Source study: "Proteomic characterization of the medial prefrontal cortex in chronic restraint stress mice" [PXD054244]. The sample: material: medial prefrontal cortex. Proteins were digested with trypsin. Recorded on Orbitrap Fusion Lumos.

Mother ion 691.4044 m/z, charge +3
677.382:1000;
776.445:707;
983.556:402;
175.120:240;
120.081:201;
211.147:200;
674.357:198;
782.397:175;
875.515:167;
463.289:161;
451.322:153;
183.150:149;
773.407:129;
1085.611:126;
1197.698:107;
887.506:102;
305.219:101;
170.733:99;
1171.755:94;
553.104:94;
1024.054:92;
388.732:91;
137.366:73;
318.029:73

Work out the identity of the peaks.
175.120 -> y1+; 674.357 -> y6+; 773.407 -> y7+; 983.556 -> y9+; 1197.698 -> y11+; 463.289 -> b2+; 677.382 -> b4+; 776.445 -> b5+; 875.515 -> b6+; 183.150 -> int(PL-CO); 211.147 -> int(PL)

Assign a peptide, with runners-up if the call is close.
(+304.21)-GTVDVVLTPLVAEALDR
How sure: near certain

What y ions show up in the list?
y1, y6, y7, y9 and y11.